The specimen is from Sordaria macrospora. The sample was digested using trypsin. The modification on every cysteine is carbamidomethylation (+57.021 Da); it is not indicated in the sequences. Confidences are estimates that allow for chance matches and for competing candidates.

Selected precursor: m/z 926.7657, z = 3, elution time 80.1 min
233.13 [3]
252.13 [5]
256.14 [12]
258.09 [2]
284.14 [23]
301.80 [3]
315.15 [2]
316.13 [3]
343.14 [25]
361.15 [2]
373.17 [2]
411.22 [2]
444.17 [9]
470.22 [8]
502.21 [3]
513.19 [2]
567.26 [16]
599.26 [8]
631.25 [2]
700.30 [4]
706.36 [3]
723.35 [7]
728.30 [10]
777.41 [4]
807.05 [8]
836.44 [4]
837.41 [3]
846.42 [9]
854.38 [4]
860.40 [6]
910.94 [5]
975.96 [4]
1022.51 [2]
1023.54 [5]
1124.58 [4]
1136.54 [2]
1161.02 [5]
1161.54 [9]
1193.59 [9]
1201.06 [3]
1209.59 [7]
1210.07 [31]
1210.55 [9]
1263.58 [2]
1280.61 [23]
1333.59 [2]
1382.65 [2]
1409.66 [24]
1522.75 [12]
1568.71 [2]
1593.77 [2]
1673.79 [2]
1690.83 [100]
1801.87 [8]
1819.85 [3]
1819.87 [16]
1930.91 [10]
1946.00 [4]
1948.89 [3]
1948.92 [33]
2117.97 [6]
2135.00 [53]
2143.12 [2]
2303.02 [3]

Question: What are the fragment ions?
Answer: y4 567.26; y5 723.35; y6 836.44; y7 1022.51; y8 1136.54; y9 1193.59; y10 1280.61; y11 1409.66; y12 1522.75; y13 1593.77; y14 1690.83; y15 1819.87; y16 1948.92; y17 2135.00; b3 361.15; y10-NH3 1263.58; y14-NH3 1673.79; y14-NH3++ 837.41; y15-H2O 1801.87; y16-H2O 1930.91; y17-NH3 2117.97; y19-NH3++ 1201.06; b3-H2O 343.14; int(PW-CO) 256.14; int(CP) 258.09; int(PW) 284.14; int(WE) 316.13; int(WW) 373.17; int(EPAI) 411.22; int(CPW) 444.17; int(PWW) 470.22; int(WWE) 502.21; int(PWWE) 599.26; int(WWEE) 631.25; int(PWWEE) 728.30

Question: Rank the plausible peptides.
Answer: ISCPWWEEPAIESGNWLRPCYK
Certainty: 0.99

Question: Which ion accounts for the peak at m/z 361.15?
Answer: m/z 361.15 is labelled b3, which refers to the first 3 residues (ISC), charge 1+.